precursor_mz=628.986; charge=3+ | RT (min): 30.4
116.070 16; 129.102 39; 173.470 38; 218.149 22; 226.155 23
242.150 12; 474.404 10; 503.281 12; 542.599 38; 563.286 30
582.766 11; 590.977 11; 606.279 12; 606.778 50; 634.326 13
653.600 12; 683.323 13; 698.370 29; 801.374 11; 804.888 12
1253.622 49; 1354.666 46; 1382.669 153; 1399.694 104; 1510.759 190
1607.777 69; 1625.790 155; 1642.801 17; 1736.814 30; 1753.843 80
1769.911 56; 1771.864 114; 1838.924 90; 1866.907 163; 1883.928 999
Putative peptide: DSRLPRAEAEQEKDQL (90%)
Modified residues: none; Elemental formula: C77H129N25O30; Calculated mass: 1883.9337 Da; Bond coverage: 7 of 15; Protein match: Optineurin (OPTN, Q96CV9); Protein positions: 128-143; Neutral mass: 1883.936 Da; Order not shown by the fragments: S2-E10
What each peak is:
| m/z | ion |
|---|---|
| 503.281 | y4 |
| 1769.911 | y15 |
| 563.286 | b10++ |
| 1253.622 | b11 |
| 1382.669 | b12 |
| 1510.759 | b13 |
| 1625.790 | b14 |
| 1753.843 | b15 |
| 242.150 | y2-H2O |
| 683.323 | b12-NH3++ |
| 1607.777 | b14-H2O |
| 804.888 | b14-NH3++ |
| 1736.814 | b15-NH3 |
| 1354.666 | a12 |

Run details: Sample species: Homo sapiens. The sample: material: B lymphoblastoid cells (EBV-transformed), HLA-DQ8 immunopurified peptides; extract: anti-HLA-DQ immunoaffinity, acid elution. The experiment did not involve protease digestion of the sample. Instrument = Orbitrap Fusion.